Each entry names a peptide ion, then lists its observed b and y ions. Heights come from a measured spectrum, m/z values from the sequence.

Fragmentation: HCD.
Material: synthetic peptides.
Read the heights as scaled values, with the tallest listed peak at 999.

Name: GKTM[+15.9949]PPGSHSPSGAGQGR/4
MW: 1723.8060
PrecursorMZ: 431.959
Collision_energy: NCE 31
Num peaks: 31
175.119 120 y1
186.124 140 b2
209.114 40 y4++
217.607 30 b4++
232.140 390 y2
287.171 40 b3
343.171 140 b7++
360.199 210 y3
365.186 50 y8++
417.220 999 y4
431.209 50 y14+++
434.207 270 b4
455.216 100 b9++
477.231 50 y10++
488.258 140 y5
498.732 240 b10++
531.260 70 b5
545.279 200 y6
547.258 30 b11++
590.774 40 b12++
597.784 150 y13++
619.285 280 b13++
632.311 140 y7
646.311 110 y14++
654.804 30 b14++
729.364 150 y8
747.344 20 b16++
772.366 30 b8
816.396 70 y9
909.425 40 b9
996.457 60 b10

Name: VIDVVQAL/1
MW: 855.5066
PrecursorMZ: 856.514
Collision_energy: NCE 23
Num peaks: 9
213.160 30 b2
328.187 170 b3
331.198 300 y3
427.255 669 b4
430.266 170 y4
526.324 619 b5
644.361 30 y6
654.382 509 b6
725.419 999 b7

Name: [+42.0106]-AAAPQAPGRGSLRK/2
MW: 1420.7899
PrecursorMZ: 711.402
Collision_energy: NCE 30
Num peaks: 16
147.113 50 y1
185.092 999 b2
256.129 390 b3
435.767 100 y8++
471.286 80 y9++
481.241 30 b5
552.278 60 b6
560.352 150 y5
583.841 450 y11++
619.360 110 y12++
638.349 779 b13++
654.878 90 y13++
862.453 80 b9
870.527 50 y8
1119.591 80 b12
1166.675 150 y11

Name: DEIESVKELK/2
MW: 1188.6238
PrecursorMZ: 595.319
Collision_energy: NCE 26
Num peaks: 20
147.113 270 y1
245.077 999 b2
260.197 559 y2
352.221 20 y6++
358.161 280 b3
389.239 110 y3
416.742 70 y7++
473.284 919 y8++
487.203 110 b4
517.334 160 y4
537.806 240 y9++
574.235 40 b5
616.403 110 y5
673.304 30 b6
703.435 500 y6
801.399 20 b7
832.477 819 y7
930.441 340 b8
945.562 350 y8
1043.526 120 b9